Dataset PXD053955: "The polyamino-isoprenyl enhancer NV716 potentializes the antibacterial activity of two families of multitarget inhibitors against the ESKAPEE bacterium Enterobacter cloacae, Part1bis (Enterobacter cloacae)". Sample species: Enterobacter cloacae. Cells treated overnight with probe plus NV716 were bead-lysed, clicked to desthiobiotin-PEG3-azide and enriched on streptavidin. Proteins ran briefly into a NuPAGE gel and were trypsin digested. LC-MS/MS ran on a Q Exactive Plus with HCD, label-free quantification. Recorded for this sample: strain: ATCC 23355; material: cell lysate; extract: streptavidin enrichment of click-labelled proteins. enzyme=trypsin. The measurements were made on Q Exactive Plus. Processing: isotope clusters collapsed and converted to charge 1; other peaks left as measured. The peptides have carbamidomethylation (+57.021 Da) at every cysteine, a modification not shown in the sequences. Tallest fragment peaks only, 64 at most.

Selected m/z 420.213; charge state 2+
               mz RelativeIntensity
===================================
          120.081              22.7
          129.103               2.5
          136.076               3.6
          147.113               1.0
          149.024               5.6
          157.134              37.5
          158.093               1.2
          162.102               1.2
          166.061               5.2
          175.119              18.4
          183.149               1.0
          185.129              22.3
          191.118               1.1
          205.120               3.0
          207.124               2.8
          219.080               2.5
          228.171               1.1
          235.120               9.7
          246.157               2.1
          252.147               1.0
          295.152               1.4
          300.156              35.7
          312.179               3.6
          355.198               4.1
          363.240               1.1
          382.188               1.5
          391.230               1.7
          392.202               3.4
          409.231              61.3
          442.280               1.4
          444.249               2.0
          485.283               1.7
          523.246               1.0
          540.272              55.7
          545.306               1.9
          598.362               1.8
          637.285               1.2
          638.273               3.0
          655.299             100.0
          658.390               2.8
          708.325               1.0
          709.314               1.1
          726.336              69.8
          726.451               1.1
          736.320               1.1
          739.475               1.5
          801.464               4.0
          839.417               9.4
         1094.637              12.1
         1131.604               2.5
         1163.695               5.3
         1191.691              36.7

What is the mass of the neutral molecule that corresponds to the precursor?
That works out to 838.411 Da: (m/z − 1.00728) × 2.

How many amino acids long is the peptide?
7 residues.

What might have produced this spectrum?
LADMPHR [high, 99%]

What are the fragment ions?
157.134 is a2 | 158.093 is y1-NH3 | 175.119 is y1 | 185.129 is b2 | 207.124 is internal PH-CO | 235.120 is internal PH | 295.152 is y2-NH3 | 300.156 is b3 | 312.179 is y2 | 392.202 is y3-NH3 | 409.231 is y3 | 523.246 is y4-NH3 | 540.272 is y4 | 637.285 is y5-H2O | 638.273 is y5-NH3 | 655.299 is y5 | 708.325 is y6-H2O | 709.314 is y6-NH3 | 726.336 is y6 | 839.417 is parent

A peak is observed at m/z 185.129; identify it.
m/z 185.129 is due to b2, that is, the first 2 residues (LA), charge 1+.

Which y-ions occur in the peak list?
y1, y2, y3, y4, y5 and y6.

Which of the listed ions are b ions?
b2 and b3.